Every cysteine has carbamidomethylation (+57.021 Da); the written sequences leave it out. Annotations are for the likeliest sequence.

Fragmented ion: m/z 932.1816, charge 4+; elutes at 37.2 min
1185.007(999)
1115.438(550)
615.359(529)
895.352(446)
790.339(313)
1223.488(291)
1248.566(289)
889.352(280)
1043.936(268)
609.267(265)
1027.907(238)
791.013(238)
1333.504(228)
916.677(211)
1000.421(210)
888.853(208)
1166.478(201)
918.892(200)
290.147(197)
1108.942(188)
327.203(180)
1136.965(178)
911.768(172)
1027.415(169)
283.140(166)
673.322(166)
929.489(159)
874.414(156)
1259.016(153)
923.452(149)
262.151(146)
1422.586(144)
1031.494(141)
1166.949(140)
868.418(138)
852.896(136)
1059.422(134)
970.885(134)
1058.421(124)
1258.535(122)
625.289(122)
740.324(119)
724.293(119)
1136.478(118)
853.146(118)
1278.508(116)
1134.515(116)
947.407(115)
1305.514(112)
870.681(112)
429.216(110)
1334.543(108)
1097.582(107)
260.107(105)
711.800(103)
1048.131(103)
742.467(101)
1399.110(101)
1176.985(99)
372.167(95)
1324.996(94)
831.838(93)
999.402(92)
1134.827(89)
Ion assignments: y21++ 1185.007, y21+++ 790.339, y18++ 1043.936, y17++ 1000.421, y16++ 918.892, y7+++ 290.147, b3 327.203, int PGQ 283.140, b8 929.489, y2 262.151, y12 1422.586, y7 868.418, y22++ 1258.535, y5 625.289, y6 740.324, y20++ 1136.478, int PAIM(+15.99) 429.216, b10 1097.582, y12++ 711.800, y25++ 1399.110
Interpretation: LNVCVSKQPAIM(+15.99)PGQSYGLEDGSCSYKDFSESR, 99%
Mods: oxidation on M12
Elemental formula: C157H245N43O56S3
Intensity explained: 34%
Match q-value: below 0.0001
Protein match: Heterogeneous nuclear ribonucleoprotein L (HNRNPL, P14866)
Protein's organism: Homo sapiens
Neutral mass: 3724.697 Da

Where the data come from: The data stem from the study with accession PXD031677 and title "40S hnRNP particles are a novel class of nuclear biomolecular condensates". Taxon: Homo sapiens. Digestion protease: trypsin.